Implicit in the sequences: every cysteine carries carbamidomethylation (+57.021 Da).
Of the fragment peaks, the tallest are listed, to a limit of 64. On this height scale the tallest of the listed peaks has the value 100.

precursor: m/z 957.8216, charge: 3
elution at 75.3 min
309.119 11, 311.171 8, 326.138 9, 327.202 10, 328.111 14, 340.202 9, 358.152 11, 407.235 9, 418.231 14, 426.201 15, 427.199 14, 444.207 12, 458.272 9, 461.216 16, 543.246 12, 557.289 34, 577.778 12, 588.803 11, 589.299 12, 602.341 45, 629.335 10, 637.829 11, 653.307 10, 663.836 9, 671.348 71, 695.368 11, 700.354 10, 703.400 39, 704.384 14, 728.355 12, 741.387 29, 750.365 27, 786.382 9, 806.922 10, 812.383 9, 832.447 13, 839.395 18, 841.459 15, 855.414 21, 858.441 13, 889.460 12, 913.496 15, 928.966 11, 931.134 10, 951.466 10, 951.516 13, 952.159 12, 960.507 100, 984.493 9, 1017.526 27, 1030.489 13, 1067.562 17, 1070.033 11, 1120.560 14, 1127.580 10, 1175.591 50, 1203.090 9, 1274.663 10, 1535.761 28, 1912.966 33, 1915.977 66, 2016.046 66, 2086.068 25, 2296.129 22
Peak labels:
| m/z | ion |
|---|---|
| 418.231 | y4+ |
| 602.341 | y6+ |
| 703.400 | y7+ |
| 832.447 | y8+ |
| 889.460 | y9+ |
| 960.507 | y10+ |
| 1017.526 | y11+ |
| 1175.591 | y13+ |
| 1274.663 | y14+ |
| 637.829 | y14++ |
| 2016.046 | y21+ |
| 444.207 | b4+ |
| 557.289 | b5+ |
| 671.348 | b6+ |
| 951.466 | y20-NH3++ |
| 328.111 | b3-NH3+ |
| 426.201 | b4-H2O+ |
| 839.395 | b8-NH3+ |
| 952.159 | parent-NH3+++ |
| 327.202 | int. VLN |
| 461.216 | int. QFGQ |
Proposed peptide: DQTVLNNAPLQFGQAVGTGAGETALGDVK
Conf.: 90%
Other contenders: none found
Mods: none; Molecular formula: C123H199N35O44; Calculated mass: 2870.4410 Da; Share of listed intensity explained: 48%; Backbone bonds with an ion: 13 of 28; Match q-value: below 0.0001; Protein match: TonB-linked outer membrane protein, SusC/RagA family (SAMN05444388_102529, A0A1M5JH18); Residues: 842-870; Precursor neutral mass: 2870.443 Da

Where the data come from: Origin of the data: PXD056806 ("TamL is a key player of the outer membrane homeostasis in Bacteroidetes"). This one is from Flavobacterium johnsoniae. The sample: medium: CYE medium. Protein digestion was performed with trypsin. Spectra from timsTOF Pro.